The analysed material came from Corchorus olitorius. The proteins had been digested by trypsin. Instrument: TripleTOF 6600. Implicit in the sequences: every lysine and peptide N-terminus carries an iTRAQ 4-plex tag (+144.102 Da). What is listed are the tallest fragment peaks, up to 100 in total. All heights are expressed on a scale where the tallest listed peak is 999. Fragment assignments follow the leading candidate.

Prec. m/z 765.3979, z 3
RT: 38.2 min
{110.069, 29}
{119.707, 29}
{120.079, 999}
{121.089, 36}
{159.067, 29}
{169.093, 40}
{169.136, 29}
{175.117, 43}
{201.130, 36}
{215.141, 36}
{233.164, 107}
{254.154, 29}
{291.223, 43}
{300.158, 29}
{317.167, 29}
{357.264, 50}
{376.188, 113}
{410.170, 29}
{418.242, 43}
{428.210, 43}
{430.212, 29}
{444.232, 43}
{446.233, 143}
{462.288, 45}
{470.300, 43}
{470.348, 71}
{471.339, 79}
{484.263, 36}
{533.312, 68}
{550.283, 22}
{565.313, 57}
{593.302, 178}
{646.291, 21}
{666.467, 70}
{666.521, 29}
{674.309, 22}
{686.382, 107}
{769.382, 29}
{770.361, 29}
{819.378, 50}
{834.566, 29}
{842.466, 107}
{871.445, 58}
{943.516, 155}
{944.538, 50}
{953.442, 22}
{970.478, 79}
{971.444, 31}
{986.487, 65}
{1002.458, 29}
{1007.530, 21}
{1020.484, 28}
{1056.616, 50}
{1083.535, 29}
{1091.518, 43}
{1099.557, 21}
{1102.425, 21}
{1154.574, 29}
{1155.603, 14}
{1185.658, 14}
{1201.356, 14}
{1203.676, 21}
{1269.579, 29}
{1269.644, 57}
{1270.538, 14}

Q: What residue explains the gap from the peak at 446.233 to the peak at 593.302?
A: Observed difference: 147.069. Matching residue: phenylalanine (F). Residue mass: 147.068.

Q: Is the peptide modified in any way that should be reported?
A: No, nothing to report.

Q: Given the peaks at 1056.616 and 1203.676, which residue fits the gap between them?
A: It works out to 147.060, which fits phenylalanine (F) (residue mass 147.068).

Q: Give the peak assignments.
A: 120.079 F immonium; 175.117 y1; 215.141 LT internal; 418.242 a3; 428.210 b3-18; 446.233 b3; 470.300 y4; 565.313 a4; 593.302 b4; 686.382 y6; 819.378 b6; 842.466 y8; 943.516 y9; 1002.458 b8-18; 1020.484 b8; 1056.616 y10; 1091.518 b9; 1185.658 y11-18; 1203.676 y11

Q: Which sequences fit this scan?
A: DSVFPENSAFLTGVTDVVPR (0.99)

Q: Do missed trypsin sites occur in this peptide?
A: No, none.

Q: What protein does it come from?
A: glycerophosphodiester phosphodiesterase (COLO4_09755, A0A1R3KB24), residues 532 to 551.